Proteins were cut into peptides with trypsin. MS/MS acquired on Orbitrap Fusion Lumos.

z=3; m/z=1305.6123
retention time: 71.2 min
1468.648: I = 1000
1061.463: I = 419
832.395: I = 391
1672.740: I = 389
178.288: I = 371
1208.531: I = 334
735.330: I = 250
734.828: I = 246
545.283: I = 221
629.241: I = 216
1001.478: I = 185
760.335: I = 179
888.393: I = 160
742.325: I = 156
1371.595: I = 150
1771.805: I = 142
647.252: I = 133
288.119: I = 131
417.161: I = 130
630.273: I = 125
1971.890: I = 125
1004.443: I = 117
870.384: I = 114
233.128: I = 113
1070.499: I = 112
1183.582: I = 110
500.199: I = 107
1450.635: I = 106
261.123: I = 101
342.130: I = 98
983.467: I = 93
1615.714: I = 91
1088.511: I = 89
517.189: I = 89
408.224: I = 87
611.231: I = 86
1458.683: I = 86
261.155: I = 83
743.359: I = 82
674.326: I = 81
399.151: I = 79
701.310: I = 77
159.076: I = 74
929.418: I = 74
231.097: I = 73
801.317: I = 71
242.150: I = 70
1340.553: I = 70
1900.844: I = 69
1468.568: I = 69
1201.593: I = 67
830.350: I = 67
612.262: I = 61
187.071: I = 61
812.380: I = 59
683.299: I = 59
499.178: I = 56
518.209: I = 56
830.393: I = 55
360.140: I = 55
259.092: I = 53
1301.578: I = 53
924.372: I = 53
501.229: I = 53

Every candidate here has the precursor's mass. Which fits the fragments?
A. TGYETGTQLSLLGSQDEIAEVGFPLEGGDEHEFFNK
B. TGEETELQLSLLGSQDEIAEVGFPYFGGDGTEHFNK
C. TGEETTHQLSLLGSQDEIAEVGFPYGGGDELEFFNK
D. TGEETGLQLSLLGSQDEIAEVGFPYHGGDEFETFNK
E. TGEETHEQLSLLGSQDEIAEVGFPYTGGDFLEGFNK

Select B (TGEETELQLSLLGSQDEIAEVGFPYFGGDGTEHFNK).

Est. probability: 99%
Assigned peaks: y13 1468.648, y10 1061.463, y7 832.395, y15 1672.740, y11 1208.531, y13 2+ iso1 735.330, y13 2+ 734.828, y4 545.283, b6-H2O 629.241, b9 1001.478, b7 760.335, b8 888.393, b7-H2O 742.325, y12 1371.595, y16 1771.805, b6 647.252, b3 288.119, b4 417.161, y18 1971.890, y9 1004.443, b8-H2O 870.384, int. PY-CO 233.128, b10-H2O 1070.499, b11-H2O 1183.582, b5-H2O 500.199, y13-H2O 1450.635, int. PY 261.123, int. EET-H2O 342.130, b9-H2O 983.467, y14 1615.714, b10 1088.511, y3 408.224, y2 261.155, y5 674.326, b4-H2O 399.151, b2 159.076, y8-H2O 929.418, int. ET 231.097, int. LQ 242.150, y17 1900.844, b11 1201.593, int. GE 187.071, b5 518.209, int. EET 360.140, int. EE 259.092